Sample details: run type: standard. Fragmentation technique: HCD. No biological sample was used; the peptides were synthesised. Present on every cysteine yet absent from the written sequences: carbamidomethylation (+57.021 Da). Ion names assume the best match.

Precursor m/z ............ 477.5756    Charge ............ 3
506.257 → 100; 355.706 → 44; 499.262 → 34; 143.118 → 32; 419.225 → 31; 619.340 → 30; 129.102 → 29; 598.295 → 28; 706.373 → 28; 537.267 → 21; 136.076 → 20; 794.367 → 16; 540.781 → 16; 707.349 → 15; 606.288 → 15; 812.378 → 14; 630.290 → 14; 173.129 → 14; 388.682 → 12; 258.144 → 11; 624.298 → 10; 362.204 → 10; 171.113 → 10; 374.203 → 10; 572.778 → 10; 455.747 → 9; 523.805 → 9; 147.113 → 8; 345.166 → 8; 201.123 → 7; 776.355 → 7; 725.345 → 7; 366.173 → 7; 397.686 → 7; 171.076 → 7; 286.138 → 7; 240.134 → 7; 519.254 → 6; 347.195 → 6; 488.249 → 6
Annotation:
147.113: y1+
362.204: y3+
419.225: y4+
506.257: y5+
619.340: y6+
706.373: y7+
572.778: y11++
374.203: b4+
537.267: b5+
624.298: b6+
725.345: b7+
812.378: b8+
129.102: y1-H2O+
258.144: y2-NH3+
488.249: y5-H2O+
519.254: b5-H2O+
606.288: b6-H2O+
794.367: b8-H2O+
397.686: b8-H2O++
173.129: int SL-CO
201.123: int SL
136.076: imm. Y
First choice: KASSYSTSLSGSQK
Confidence: firm
PTMs: none; Error: +0.1 ppm; Explained intensity: 60%; Observed mass: 1429.705 Da; Order not shown by the fragments: K1-S3, S12-Q13